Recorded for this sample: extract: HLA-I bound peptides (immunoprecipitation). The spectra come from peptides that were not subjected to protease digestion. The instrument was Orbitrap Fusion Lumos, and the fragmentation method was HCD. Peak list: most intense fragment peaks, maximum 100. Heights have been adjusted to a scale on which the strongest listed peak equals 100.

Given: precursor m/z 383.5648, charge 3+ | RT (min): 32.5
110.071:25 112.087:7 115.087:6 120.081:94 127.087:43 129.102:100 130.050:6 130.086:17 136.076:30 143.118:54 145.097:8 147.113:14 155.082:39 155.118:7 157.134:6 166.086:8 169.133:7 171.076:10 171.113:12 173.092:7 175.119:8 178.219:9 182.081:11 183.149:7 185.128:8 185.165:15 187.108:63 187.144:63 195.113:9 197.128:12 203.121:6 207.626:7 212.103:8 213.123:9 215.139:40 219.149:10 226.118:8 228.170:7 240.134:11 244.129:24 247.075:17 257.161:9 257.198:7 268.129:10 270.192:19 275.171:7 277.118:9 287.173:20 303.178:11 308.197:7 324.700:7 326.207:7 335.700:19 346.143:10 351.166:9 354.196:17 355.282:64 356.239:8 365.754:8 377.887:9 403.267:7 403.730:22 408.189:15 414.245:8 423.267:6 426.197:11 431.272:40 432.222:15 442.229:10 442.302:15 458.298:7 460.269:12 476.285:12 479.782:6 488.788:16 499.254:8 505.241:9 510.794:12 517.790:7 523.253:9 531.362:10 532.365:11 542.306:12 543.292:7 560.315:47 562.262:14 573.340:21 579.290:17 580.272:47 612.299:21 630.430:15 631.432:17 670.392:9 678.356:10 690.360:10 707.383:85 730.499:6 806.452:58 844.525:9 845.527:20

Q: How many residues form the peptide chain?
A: Residue count: 9.

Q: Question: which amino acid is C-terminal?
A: Lysine (K).

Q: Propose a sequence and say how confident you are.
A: KTLVFEQRK
Confidence: near certain, 99%
Runners-up: none

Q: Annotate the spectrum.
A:
  112.087 imm(R-17)
  120.081 imm(F)
  129.102 y(1)-18
  130.086 y(1)-17
  147.113 y(1)
  207.626 y(3)-17(2+)
  213.123 b(2)-17
  326.207 b(3)-17
  354.196 y(5)(2+)
  377.887 parent-17(3+)
  403.730 y(6)(2+)
  414.245 y(3)-17
  431.272 y(3)
  442.302 b(4)
  460.269 y(7)(2+)
  510.794 y(8)(2+)
  542.306 y(4)-18
  543.292 y(4)-17
  560.315 y(4)
  690.360 y(5)-17
  707.383 y(5)
  806.452 y(6)
Probably co-isolated: AVMDVVKKQK (3+), giving b(2) 171.113, y(2) 275.171, y(3) 403.267, y(4) 531.362, y(5) 630.430, y(7) 844.525